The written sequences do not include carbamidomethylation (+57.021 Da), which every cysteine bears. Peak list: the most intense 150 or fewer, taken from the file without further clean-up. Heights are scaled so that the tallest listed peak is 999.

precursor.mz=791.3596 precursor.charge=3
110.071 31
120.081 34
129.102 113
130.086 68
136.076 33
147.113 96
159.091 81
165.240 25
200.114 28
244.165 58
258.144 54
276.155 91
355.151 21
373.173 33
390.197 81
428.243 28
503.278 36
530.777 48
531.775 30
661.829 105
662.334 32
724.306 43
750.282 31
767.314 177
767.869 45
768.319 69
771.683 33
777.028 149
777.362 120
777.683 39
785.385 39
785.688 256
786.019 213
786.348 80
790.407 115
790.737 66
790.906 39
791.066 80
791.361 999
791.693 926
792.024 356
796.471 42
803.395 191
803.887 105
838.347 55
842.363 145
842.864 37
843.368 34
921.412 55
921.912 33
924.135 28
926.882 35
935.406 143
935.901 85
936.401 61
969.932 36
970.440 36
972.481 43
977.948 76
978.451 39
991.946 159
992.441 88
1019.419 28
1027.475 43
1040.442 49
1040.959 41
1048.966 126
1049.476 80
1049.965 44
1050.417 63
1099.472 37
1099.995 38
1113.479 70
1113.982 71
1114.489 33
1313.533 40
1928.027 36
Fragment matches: 147.113 -> y1 +K | 276.155 -> y2 +E | 390.197 -> y3 +N | 503.278 -> y4 +L | 530.777 -> y8²⁺ | 661.829 -> y10²⁺ +FD | 767.869 -> y12²⁺ +PD | 803.395 -> y13²⁺ +A | 200.114 -> b1 +[+43.0058]-R | 767.314 -> b6 | 838.347 -> b7 +A | 935.406 -> b8 +P | 1050.417 -> b9 +D | 842.363 -> b14²⁺ | 991.946 -> b16²⁺ +WL | 1048.966 -> b17²⁺ +N | 1113.479 -> b18²⁺ +E | 129.102 -> y1-H2O | 130.086 -> y1-NH3 | 258.144 -> y2-H2O | 373.173 -> y3-NH3 | 750.282 -> b6-NH3 | 926.882 -> b15-NH3²⁺ | 1040.442 -> b17-NH3²⁺ | 785.688 -> p-NH3³⁺ | 791.361 -> p³⁺ | 120.081 -> Imm-F | 136.076 -> Imm-Y | 159.091 -> Imm-W | 662.334 -> y10²⁺+i | 768.319 -> b6+i | 786.019 -> p-NH3³⁺+i | 786.348 -> p-NH3³⁺+2i | 791.693 -> p³⁺+i | 792.024 -> p³⁺+2i | 842.864 -> b14²⁺+i | 843.368 -> b14²⁺+2i | 936.401 -> b8+i | 992.441 -> b16²⁺+i | 1049.476 -> b17²⁺+i | 1113.982 -> b18²⁺+i | 1114.489 -> b18²⁺+2i
What it could be:
1. [+43.0058]-RYTMGDAPDFDRSQWLNEK, likely, 65%
Precursor neutral mass: 2371.057 Da

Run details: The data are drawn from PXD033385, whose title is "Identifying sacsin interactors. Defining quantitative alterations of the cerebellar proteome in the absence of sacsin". Organisms in this study: Homo sapiens and Mus musculus. Recorded for this sample: strain: C57BL/6; material: cerebellum; genotype: wild type; extract: whole tissue lysate (8 M urea); method: Orbitrap Exploris 480. Proteins were digested with trypsin. Acquired with HCD fragmentation.